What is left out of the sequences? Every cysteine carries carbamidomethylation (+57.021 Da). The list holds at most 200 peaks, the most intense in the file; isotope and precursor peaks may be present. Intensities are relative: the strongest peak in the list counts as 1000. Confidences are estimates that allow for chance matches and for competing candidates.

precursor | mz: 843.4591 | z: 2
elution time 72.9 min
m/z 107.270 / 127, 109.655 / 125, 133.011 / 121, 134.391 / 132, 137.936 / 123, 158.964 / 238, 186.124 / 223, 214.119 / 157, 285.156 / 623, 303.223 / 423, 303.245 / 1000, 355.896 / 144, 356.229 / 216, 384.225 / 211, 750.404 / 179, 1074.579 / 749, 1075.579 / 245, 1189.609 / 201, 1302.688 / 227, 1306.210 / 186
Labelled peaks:
186.12,int(NV-CO)
214.12,int(NV)
285.16,b3
356.23,a4
384.23,b4
750.40,y6
1074.58,y9
1075.58,y9+i
1189.61,y10
1302.69,y11
Possible identities:
  GLNVLDPQVVLDEFK, probability 90%
Formula: C77H124N18O24; Monoisotopic mass: 1684.9036 Da; Precursor mass error: +0.0 ppm; Share of listed intensity explained: 54%; Order not fixed by the main ion series: G1-N3, P7-V9, V10-K15

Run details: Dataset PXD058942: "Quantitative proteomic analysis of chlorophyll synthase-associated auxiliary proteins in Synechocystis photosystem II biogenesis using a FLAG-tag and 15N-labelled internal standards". Sample: Synechocystis sp. PCC 6803. Proteolytic enzyme: trypsin. Instrument for these spectra: Q Exactive HF.